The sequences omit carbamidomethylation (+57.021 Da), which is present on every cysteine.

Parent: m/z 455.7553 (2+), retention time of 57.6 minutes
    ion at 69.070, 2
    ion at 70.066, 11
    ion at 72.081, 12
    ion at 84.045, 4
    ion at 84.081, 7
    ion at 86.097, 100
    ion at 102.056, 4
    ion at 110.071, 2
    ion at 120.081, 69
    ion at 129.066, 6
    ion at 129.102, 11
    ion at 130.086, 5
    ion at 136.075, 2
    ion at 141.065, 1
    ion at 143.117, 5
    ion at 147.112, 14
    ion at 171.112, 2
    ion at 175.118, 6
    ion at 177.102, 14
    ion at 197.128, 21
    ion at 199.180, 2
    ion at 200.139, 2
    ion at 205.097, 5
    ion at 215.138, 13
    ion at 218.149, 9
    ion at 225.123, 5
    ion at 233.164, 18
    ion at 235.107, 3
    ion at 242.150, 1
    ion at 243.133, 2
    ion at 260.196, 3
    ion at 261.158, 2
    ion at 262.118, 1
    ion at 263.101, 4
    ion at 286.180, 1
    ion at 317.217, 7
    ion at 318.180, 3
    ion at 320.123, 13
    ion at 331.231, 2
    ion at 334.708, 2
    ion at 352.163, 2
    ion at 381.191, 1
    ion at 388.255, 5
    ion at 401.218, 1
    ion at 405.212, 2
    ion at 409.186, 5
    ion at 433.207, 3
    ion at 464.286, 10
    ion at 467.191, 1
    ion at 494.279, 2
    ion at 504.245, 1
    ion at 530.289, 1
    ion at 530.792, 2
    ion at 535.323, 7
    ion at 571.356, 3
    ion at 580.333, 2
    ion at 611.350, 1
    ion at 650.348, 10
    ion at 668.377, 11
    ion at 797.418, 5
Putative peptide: IFDFGLAK
Estimated probability: 85%
Competing matches: LFDFGLAK, 15%
The I/L forms fit the peaks equally well.
Formula: C45H67N9O11 | Cleavages seen: 7 of 7 | Order not shown by the fragments: none
Matched peaks (best match): {"84.081": "imm. K-NH3", "86.097": "imm. L/I", "120.081": "imm. F", "129.102": "y(1)-H2O", "130.086": "y(1)-NH3", "143.117": "GL-CO internal", "147.112": "y(1)", "171.112": "GL internal", "177.102": "FG-CO internal", "200.139": "y(2)-H2O", "205.097": "FG internal", "218.149": "y(2)", "233.164": "a(2)", "235.107": "FD-CO internal", "242.150": "GLA internal", "261.158": "b(2)", "263.101": "FD internal", "318.180": "FGL internal", "320.123": "DFG internal", "331.231": "y(3)", "388.255": "y(4)", "433.207": "DFGL internal", "467.191": "FDFG internal", "535.323": "y(5)", "650.348": "y(6)", "797.418": "y(7)"}

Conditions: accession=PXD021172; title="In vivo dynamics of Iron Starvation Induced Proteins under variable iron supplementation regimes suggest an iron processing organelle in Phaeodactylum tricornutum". The sample material stems from Phaeodactylum tricornutum. Recorded for this sample: material: cells. Digest: trypsin. Recorded on Q Exactive Plus.